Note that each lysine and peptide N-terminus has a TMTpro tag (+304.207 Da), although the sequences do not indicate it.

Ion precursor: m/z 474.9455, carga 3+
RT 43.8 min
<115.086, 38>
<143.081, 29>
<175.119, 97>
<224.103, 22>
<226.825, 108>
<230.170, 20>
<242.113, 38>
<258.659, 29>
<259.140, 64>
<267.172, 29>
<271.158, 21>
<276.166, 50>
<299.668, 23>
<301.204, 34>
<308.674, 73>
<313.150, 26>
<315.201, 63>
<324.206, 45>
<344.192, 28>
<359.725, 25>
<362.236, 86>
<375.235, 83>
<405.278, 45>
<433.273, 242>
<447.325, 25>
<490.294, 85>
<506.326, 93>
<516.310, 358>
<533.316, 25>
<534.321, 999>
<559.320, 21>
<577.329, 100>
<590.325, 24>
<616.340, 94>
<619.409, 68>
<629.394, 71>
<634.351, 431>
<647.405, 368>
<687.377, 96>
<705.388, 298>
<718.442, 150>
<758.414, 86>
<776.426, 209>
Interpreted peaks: 175.119 (y1), 276.166 (y2), 375.235 (y3), 577.329 (y5), 634.351 (y6), 705.388 (y7), 776.426 (y8), 362.236 (b1), 433.273 (b2), 534.321 (b3), 647.405 (b4), 718.442 (b5), 259.140 (y2-NH3), 559.320 (y5-H2O), 616.340 (y6-H2O), 308.674 (y6-H2O++), 687.377 (y7-H2O), 344.192 (y7-H2O++), 758.414 (y8-H2O), 516.310 (b3-H2O), 629.394 (b4-H2O), 405.278 (a2), 506.326 (a3), 619.409 (a4), 115.086 (internal AA-CO), 143.081 (internal AA)
Match: GATIAAGTTVTR (0.99)
Intensity explained: 87%
Bonds covered: 10 of 11
Observed mass: 1421.815 Da
Order not fixed by the main ion series: none

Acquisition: Proteolysis: trypsin. Recorded on Orbitrap Fusion Lumos.